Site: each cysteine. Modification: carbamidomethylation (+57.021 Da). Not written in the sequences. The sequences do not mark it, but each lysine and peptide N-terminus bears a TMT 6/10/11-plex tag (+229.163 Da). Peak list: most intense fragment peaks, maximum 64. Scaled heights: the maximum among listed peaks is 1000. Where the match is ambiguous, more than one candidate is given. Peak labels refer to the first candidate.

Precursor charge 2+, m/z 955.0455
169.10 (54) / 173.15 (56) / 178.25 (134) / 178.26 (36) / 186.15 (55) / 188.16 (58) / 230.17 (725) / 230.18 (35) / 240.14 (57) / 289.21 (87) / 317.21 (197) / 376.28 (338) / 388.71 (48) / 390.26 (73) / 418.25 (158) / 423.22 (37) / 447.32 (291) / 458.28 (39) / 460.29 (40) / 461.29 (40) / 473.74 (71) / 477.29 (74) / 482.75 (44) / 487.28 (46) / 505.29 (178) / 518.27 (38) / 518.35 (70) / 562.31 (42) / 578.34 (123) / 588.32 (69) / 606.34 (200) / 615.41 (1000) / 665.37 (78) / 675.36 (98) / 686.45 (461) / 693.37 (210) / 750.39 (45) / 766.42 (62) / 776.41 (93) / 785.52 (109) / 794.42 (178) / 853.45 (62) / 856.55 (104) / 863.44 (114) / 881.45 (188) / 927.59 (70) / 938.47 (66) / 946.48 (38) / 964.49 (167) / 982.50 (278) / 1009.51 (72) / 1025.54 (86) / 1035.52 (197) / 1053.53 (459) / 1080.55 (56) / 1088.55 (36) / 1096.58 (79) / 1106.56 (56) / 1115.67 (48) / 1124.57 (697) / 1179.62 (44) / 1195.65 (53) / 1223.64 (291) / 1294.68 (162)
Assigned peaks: y1 +K at 376.28, y2 +A at 447.32, y3 +A at 518.35, y4 +P at 615.41, y5 +A at 686.45, y6 +V at 785.52, y7 +A at 856.55, y8 +A at 927.59, y10 +ST at 1115.67, b1 +S at 317.21, b2 +T at 418.25, b3 +S at 505.29, b4 +T at 606.34, b5 +S at 693.37, b6 +T at 794.42, b7 +S at 881.45, b8 +T at 982.50, b9 +A at 1053.53, b10 +A at 1124.57, b11 +V at 1223.64, b12 +A at 1294.68, b3-H2O at 487.28, b4-H2O at 588.32, b5-H2O at 675.36, b6-H2O at 776.41, b7-H2O at 863.44, b8-H2O at 964.49, b9-H2O at 1035.52, b10-H2O at 1106.56, a1 at 289.21, a2 at 390.26, a3 at 477.29, a4 at 578.34, a5 at 665.37, a6 at 766.42, a7 at 853.45, a9 at 1025.54, a10 at 1096.58, a11 at 1195.65, int(AP) at 169.10, int(APA) at 240.14, cleaved tag at 230.17
Ranked matches:
1. STSTSTSTAAVAPAAK: firm
Molecular formula: C75[13C]8H143N19[15N]2O29 | Calculated mass: 1908.0570 Da | Precursor mass error: +10.2 ppm | Explained intensity: 88% | Bond coverage: 15 of 15 | From protein: Peptidoglycan-binding LysM (Dhaf_2242, B8FSR2) | Protein's organism: Desulfitobacterium hafniense | Cleavage: one end was not made by the enzyme | Residues the ladder does not order: none

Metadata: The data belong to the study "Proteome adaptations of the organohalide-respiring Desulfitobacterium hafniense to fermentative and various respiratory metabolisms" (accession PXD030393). Species sampled: Desulfitobacterium hafniense DCB-2. Recorded for this sample: strain: DCB-2; material: cells; extract: OFF-Gel peptide fraction; fraction: 12. The digest was prepared with trypsin. These are HCD spectra acquired on Orbitrap Fusion Lumos.